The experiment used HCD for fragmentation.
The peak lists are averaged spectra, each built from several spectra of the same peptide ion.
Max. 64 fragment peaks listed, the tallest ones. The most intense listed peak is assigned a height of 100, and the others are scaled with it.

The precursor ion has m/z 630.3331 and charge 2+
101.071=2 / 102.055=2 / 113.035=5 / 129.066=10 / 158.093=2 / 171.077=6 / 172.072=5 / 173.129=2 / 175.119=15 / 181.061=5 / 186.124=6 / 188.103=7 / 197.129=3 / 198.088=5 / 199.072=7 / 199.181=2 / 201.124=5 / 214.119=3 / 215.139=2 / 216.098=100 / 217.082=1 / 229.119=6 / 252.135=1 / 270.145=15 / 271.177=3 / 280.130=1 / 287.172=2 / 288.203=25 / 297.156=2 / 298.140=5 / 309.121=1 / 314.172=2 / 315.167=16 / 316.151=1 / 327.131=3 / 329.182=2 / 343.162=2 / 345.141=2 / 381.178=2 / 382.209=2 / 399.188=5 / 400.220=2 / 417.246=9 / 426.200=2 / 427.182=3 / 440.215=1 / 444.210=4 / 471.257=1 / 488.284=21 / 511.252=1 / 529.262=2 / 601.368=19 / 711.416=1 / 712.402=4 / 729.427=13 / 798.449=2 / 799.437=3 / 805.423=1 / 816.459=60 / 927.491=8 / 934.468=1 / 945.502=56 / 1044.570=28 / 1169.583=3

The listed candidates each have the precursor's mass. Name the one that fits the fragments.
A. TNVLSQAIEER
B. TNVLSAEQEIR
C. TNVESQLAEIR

TNVESQLAEIR, option C.

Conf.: 0.99
Matched peaks: b(2) (216.098) | y(7) (816.459) | y(8) (945.502) | y(9) (1044.570) | y(2) (288.203) | y(4) (488.284) | y(5) (601.368) | b(3) (315.167) | y(1) (175.119) | y(6) (729.427) | y(3) (417.246) | y(8)-H2O (927.491) | b(2)-NH3 (199.072) | a(2) (188.103) | internal VE (229.119) | internal NV-CO (186.124) | internal VE-CO (201.124) | b(2)-H2O (198.088) | b(3)-NH3 (298.140) | b(4) (444.210) | y(6)-NH3 (712.402) | b(4)-NH3 (427.182) | internal NV (214.119) | y(2)-NH3 (271.177) | internal ESQ-H2O (327.131) | y(7)-NH3 (799.437) | b(3)-H2O (297.156) | internal ESQ (345.141) | internal SQL (329.182) | y(3)-NH3 (400.220) | internal LAE (314.172) | y(1)-NH3 (158.093) | immonium E (102.055) | a(3) (287.172) | y(7)-H2O (798.449) | internal NVE (343.162) | immonium Q (101.071) | b(4)-H2O (426.200) | internal VES (316.151) | internal ES (217.082) | y(4)-NH3 (471.257) | y(6)-H2O (711.416)